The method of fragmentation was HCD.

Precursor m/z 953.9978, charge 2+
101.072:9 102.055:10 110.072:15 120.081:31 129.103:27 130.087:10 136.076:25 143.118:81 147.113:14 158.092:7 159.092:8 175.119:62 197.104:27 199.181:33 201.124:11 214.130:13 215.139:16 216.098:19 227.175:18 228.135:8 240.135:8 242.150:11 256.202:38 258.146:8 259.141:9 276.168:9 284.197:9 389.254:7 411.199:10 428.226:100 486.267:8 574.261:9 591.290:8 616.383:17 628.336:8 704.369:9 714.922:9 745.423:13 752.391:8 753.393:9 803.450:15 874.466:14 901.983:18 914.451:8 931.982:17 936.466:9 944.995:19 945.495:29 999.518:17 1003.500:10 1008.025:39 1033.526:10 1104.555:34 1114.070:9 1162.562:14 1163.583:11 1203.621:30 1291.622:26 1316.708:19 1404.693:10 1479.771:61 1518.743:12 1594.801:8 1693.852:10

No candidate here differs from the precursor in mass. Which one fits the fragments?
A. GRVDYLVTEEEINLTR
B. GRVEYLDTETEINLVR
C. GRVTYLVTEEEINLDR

Choose A, GRVDYLVTEEEINLTR.

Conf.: almost certain, 99%
Peak assignments:
mz,ion
175.12,y(1)+
276.17,y(2)+
389.25,y(3)+
616.38,y(5)+
745.42,y(6)+
874.47,y(7)+
1003.50,y(8)+
1104.56,y(9)+
1203.62,y(10)+
1316.71,y(11)+
1479.77,y(12)+
1594.80,y(13)+
1693.85,y(14)+
214.13,b(2)+
428.23,b(4)+
591.29,b(5)+
704.37,b(6)+
803.45,b(7)+
1033.53,b(9)+
1162.56,b(10)+
1291.62,b(11)+
1404.69,b(12)+
1518.74,b(13)+
158.09,y(1)-NH3+
259.14,y(2)-NH3+
486.27,y(4)-NH3+
197.10,b(2)-NH3+
411.20,b(4)-NH3+
574.26,b(5)-NH3+
945.00,precursor-H2O++
945.50,precursor-NH3++
201.12,VT internal
215.14,LT internal
228.14,IN internal
102.06,immonium E
136.08,immonium Y